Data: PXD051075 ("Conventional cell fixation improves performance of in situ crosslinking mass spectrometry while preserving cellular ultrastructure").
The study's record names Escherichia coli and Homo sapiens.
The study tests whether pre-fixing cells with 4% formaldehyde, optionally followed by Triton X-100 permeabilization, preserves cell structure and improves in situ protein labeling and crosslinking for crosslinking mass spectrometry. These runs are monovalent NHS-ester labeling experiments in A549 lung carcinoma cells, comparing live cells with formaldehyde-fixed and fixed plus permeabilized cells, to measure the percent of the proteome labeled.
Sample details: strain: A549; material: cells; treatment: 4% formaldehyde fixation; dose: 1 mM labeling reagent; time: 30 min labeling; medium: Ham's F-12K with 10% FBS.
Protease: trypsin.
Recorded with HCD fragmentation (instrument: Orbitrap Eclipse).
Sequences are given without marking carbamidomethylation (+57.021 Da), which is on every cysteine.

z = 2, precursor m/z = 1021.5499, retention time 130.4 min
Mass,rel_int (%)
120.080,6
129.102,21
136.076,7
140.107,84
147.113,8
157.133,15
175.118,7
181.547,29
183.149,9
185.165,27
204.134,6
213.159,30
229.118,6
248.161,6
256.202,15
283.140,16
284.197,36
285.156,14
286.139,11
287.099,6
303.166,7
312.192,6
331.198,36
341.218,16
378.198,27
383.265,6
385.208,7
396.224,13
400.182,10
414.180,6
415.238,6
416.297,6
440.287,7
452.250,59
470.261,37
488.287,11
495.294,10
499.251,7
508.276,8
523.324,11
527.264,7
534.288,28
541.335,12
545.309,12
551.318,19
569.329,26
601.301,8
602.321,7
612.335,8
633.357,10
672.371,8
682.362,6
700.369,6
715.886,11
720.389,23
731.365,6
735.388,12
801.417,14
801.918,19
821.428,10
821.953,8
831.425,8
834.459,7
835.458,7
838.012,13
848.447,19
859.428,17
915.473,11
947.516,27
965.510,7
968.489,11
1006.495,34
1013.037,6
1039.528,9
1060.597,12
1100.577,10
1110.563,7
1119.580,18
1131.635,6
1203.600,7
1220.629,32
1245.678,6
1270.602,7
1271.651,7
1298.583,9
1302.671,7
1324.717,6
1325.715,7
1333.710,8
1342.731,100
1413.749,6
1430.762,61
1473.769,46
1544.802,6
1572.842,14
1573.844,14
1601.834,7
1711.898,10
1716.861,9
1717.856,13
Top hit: EGVK(prop)VMPNAIVQSVGVSSGK
Confidence: 0.90
PTMs: propionylation on K4
Elemental formula: C88H152N24O29S
Monoisotopic mass: 2041.0878 Da
Intensity explained: 46%
Cleavages seen: 15 of 19
Protein's organism: Homo sapiens
Neutral mass: 2041.085 Da
Peak assignments: 147.113 [y1], 204.134 [y2], 378.198 [y4], 534.288 [y6], 633.357 [y7], 720.389 [y8], 848.447 [y9], 947.516 [y10], 1060.597 [y11], 1131.635 [y12], 1245.678 [y13], 1342.731 [y14], 1473.769 [y15], 1572.842 [y16], 286.139 [b3], 470.261 [b4], 569.329 [b5], 700.369 [b6], 129.102 [y1-H2O], 831.425 [y9-NH3], 1324.717 [y14-H2O], 1325.715 [y14-NH3], 452.250 [b4-H2O], 551.318 [b5-H2O], 682.362 [b6-H2O], 541.335 [a5], 672.371 [a6], 1013.037 [parent-NH3^2+], 283.140 [internal-PNA], 284.197 [internal-AIV], 341.218 [internal-GVK(prop)], 383.265 [internal-VK(prop)V], 396.224 [internal-PNAI], 414.180 [internal-MPNA], 415.238 [internal-K(prop)VM], 440.287 [internal-GVK(prop)V], 495.294 [internal-PNAIV], 1573.844 [y16 isotope]